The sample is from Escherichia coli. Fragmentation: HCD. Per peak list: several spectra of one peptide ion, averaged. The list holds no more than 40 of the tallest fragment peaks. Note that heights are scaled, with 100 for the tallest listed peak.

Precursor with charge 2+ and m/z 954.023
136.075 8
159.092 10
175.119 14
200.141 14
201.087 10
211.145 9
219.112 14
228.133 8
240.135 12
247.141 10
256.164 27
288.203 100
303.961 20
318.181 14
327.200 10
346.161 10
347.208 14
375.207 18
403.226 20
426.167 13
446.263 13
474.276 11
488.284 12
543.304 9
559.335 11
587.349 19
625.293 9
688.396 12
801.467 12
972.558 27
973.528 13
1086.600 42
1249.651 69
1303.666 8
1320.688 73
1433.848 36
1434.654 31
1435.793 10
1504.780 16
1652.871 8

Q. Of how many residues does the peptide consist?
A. Its length is 18 residues.

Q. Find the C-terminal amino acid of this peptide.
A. R, that is, arginine.

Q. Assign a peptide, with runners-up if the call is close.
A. GVVFALAYNGNLTALDLR
P(correct): 0.99

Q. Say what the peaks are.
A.
* 175.119 = y1
* 288.203 = y2
* 688.396 = y6
* 801.467 = y7
* 972.558 = y9
* 1086.600 = y10
* 1249.651 = y11
* 256.164 = b3
* 403.226 = b4
* 474.276 = b5
* 587.349 = b6
* 1320.688 = b13
* 1504.780 = b15
* 1303.666 = b13-NH3
* 200.141 = internal-NL-CO
* 219.112 = internal-FA
* 228.133 = internal-NL
* 247.141 = internal-VF
* 318.181 = internal-VFA
* 136.075 = Imm-Y

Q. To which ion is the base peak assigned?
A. Peak m/z 288.203 -> y2: the last 2 residues (LR), charge 1+.

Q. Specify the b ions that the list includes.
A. b3, b4, b5, b6, b13 and b15.

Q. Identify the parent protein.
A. Outer membrane protein assembly factor BamB (bamB, P77774), residues 256 to 273.